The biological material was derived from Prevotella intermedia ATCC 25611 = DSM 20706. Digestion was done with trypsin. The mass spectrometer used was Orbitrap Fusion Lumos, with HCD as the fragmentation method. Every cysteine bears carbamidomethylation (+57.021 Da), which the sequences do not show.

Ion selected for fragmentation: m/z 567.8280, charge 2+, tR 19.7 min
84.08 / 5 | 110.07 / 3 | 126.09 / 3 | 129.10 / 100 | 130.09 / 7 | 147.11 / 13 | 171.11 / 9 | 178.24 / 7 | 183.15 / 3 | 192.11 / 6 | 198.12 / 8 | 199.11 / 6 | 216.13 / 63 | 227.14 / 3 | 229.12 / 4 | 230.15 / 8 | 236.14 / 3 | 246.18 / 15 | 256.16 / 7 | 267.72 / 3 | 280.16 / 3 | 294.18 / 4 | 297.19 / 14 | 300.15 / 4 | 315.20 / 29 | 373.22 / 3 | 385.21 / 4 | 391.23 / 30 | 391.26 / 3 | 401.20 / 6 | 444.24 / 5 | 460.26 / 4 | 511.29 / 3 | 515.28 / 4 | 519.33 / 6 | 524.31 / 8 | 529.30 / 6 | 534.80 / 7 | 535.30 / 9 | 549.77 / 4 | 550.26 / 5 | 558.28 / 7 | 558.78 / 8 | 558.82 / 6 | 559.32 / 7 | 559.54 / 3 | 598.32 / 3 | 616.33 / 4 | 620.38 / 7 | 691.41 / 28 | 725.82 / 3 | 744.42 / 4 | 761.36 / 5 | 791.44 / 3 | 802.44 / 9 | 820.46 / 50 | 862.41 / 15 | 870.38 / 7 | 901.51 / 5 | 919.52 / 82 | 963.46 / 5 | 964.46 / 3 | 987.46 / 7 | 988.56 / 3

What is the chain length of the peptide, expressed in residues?
Length: 10 residues.

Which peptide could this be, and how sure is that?
SKVEATKPFK
Reliability: firm

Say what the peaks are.
m/z 129.10: y1-H2O
m/z 919.52: y8
m/z 216.13: b2
m/z 820.46: y7
m/z 391.23: y3
m/z 315.20: b3
m/z 691.41: y6
m/z 297.19: b3-H2O
m/z 147.11: y1
m/z 802.44: y7-H2O
m/z 230.15: TK internal
m/z 198.12: b2-H2O
m/z 524.31: y9²⁺
m/z 559.32: p-H2O²⁺ 13C
m/z 620.38: y5
m/z 130.09: y1-NH3
m/z 401.20: VEAT internal
m/z 558.82: p-H2O²⁺
m/z 519.33: y4
m/z 199.11: b2-NH3
m/z 84.08: imm K-NH3
m/z 901.51: y8-H2O
m/z 444.24: b4
m/z 460.26: y8²⁺
m/z 229.12: VE internal
m/z 294.18: y2
m/z 300.15: b6-NH3²⁺
m/z 744.42: b7
m/z 616.33: b6
m/z 515.28: b5
m/z 373.22: y3-H2O
m/z 598.32: b6-H2O

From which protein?
Ig-like domain-containing protein (PI172_0524, A0AAD1BJ73), residues 1415 to 1424; the same sequence is also encoded elsewhere (other genes: 13).

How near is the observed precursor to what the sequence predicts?
That is an error of -2.7 ppm, since the calculated m/z is 567.8295.

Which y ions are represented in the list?
y1, y2, y3, y4, y5, y6, y7, y8 and y9.